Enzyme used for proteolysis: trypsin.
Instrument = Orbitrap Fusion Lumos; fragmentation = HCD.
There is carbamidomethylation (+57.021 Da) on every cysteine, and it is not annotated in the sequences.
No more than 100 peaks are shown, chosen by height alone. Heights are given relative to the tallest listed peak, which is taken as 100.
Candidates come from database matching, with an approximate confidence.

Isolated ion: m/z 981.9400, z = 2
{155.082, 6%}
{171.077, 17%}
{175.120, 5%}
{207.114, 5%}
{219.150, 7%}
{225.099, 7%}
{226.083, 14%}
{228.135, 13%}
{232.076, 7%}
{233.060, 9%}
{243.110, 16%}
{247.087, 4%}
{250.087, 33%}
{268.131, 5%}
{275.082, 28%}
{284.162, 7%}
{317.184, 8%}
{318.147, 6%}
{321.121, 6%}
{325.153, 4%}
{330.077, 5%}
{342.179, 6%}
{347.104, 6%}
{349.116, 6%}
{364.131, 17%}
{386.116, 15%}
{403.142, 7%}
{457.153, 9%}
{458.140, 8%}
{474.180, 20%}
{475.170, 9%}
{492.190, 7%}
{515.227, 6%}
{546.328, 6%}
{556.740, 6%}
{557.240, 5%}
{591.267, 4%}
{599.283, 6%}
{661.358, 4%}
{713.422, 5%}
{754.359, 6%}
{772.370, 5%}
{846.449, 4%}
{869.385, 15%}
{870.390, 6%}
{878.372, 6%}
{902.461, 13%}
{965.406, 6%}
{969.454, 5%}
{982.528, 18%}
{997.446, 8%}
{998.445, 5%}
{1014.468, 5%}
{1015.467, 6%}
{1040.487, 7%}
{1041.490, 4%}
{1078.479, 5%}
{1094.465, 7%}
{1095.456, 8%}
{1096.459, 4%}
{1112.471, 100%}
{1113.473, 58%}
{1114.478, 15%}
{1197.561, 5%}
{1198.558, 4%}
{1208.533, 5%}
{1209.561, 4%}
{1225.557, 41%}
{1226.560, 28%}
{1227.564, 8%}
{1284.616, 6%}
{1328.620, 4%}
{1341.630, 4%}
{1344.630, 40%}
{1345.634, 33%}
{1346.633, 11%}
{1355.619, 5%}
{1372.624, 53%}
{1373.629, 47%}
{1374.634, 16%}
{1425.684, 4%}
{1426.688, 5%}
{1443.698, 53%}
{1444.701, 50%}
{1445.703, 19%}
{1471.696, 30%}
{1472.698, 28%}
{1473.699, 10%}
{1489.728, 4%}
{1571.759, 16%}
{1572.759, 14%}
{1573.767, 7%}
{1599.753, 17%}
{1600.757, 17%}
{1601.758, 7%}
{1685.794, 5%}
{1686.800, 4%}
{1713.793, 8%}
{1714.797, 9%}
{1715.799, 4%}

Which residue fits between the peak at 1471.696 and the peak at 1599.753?
The gap amounts to 128.057; the matching residue is glutamine (Q) at residue mass 128.059.

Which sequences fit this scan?
FSTFDRDQDLFVQNCA [99%]

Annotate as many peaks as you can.
- 1112.47: b9
- 1113.47: b9 isotope
- 1443.70: a12
- 1372.62: b11
- 1444.70: a12 isotope
- 1373.63: b11 isotope
- 1225.56: b10
- 1344.63: a11
- 250.09: y2
- 1345.63: a11 isotope
- 1471.70: b12
- 1226.56: b10 isotope
- 1472.70: b12 isotope
- 474.18: y4-H2O
- 1445.70: a12 2nd isotope
- 1600.76: b13 isotope
- 364.13: y3
- 1599.75: b13
- 1374.63: b11 2nd isotope
- 1571.76: a13
- 869.39: b7
- 1114.48: b9 2nd isotope
- 1572.76: a13 isotope
- 1346.63: a11 2nd isotope
- 1473.70: b12 2nd isotope
- 1714.80: b14 isotope
- 1713.79: b14
- 997.45: b8
- 1227.56: b10 2nd isotope
- 403.14: int QNC
- 232.08: y2-H2O
- 1573.77: a13 2nd isotope
- 492.19: y4
- 1094.47: b9-H2O
- 1601.76: b13 2nd isotope
- 342.18: int VQN
- 556.74: b9 2+
- 870.39: b7 isotope
- 347.10: y3-NH3
- 754.36: b6
- 515.23: int DRDQ
- 318.15: b3-H2O
- 557.24: b9 2+ isotope
- 969.45: a8
- 1208.53: b10-NH3
- 1197.56: a10
- 207.11: a2
- 998.45: b8 isotope
- 1685.79: a14
- 1715.80: b14 2nd isotope
- 1686.80: a14 isotope
- 1198.56: a10 isotope

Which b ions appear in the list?
b6, b7, b8, b9, b10, b11, b12, b13 and b14.

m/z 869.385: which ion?
The m/z 869.385 peak is b7, meaning the first 7 residues (FSTFDRD), charge 1+.